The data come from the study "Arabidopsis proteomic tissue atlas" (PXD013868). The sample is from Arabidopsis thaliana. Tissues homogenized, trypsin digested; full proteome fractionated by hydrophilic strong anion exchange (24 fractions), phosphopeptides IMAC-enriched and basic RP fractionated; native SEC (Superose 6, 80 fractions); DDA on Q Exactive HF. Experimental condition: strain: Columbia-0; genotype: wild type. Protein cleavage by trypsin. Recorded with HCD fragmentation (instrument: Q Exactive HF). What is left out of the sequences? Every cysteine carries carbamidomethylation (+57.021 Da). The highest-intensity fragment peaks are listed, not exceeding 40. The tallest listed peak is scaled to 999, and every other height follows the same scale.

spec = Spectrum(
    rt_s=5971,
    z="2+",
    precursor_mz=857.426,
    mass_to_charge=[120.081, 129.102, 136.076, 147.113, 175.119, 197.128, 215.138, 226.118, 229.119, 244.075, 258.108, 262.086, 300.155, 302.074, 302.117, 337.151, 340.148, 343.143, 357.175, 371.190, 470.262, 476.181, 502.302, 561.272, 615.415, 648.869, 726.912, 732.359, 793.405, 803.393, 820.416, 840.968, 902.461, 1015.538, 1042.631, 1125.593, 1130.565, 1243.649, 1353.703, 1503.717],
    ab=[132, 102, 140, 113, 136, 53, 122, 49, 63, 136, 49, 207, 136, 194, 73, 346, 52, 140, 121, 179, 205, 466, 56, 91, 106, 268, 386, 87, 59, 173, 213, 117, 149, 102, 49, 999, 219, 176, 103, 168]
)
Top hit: CTVDLPGGPLEIEWK
Chance of being right: 90%
Molecular formula: C77H120N18O24S
Monoisotopic mass: 1712.8444 Da
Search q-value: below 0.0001
Ion assignments: {"129.102": "y1-H2O+", "147.113": "y1+", "244.075": "b2-H2O+", "262.086": "b2+", "343.143": "b3-H2O+", "476.181": "b4+", "1125.593": "y10+", "1353.703": "y12+"}
Probable second peptide in the scan: LDAAVLDLVADDGQGIK (2+), giving b2+ 229.119, b3+ 300.155, b4+ 371.190, b5+ 470.262, y5+ 502.302, y8+ 803.393, y9+ 902.461, y10+ 1015.538, y11+ 1130.565, y12+ 1243.649